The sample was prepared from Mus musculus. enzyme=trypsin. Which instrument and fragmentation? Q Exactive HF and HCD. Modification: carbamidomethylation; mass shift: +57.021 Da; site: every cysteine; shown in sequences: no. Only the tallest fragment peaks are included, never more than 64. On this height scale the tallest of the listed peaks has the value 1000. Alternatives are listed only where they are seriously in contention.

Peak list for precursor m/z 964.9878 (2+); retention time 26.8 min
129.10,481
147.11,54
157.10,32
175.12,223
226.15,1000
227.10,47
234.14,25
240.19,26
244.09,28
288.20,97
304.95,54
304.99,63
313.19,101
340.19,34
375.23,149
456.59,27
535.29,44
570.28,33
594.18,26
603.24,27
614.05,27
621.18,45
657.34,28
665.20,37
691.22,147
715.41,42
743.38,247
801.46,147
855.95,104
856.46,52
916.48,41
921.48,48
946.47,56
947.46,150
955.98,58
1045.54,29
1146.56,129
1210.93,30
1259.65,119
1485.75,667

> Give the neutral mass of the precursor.
Multiplying (m/z − 1.00728) by 2 gives a neutral mass of 1927.961 Da.

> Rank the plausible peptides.
MSPKPELTEDQKQEIR [0.99]

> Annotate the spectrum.
y12 = 1485.75, y12++ = 743.38, y1 = 175.12, y6 = 801.46, y9 = 1146.56, y10 = 1259.65, y14++ = 855.95, int SPK = 313.19, y2 = 288.20, prec-H2O++ = 955.98, y7 = 916.48, int PEL = 340.19, y8 = 1045.54

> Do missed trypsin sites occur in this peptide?
Yes, 1: after K12.

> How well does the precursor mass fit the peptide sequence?
The theoretical value, m/z 964.9909, yields a relative error of -3.3 ppm.

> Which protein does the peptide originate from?
Centrin-2 (Cetn2, Q9R1K9), residues 19 to 34.